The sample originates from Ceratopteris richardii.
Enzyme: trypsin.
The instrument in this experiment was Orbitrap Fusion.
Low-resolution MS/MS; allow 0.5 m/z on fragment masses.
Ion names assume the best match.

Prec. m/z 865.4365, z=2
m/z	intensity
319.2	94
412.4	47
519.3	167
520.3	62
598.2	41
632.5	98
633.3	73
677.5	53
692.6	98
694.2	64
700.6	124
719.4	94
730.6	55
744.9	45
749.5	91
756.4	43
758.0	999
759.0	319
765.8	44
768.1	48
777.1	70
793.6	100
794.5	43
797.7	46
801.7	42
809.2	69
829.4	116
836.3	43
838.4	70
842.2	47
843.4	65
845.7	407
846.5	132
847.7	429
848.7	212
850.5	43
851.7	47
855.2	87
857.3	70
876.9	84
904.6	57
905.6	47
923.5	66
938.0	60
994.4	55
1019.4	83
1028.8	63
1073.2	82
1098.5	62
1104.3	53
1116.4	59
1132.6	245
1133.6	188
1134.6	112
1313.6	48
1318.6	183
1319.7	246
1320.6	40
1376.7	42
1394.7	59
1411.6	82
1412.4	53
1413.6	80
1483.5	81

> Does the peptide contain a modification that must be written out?
No.

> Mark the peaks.
y3 at 319.2; b5 at 412.4; y5 at 519.3; y5 M+1 at 520.3; b6 at 598.2; y6 at 632.5; b7-H2O at 694.2; y13-H2O++ at 700.6; y7 at 719.4; y14++ at 758.0; y15++ at 793.6; y9 at 904.6; b9-NH3 at 923.5; b10-NH3 at 994.4; b11 at 1098.5; y11 at 1132.6; y11 M+1 at 1133.6; y12 at 1318.6; b14-NH3 at 1394.7; b14 at 1411.6; b14 M+1 at 1412.4

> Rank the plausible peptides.
SGAPVWNNNASLTVGSR (high)

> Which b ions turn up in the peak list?
b5, b6, b11 and b14.

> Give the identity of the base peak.
The ion at m/z 758.0 is y14++, corresponding to the last 14 residues (PVWNNNASLTVGSR), charge 2+.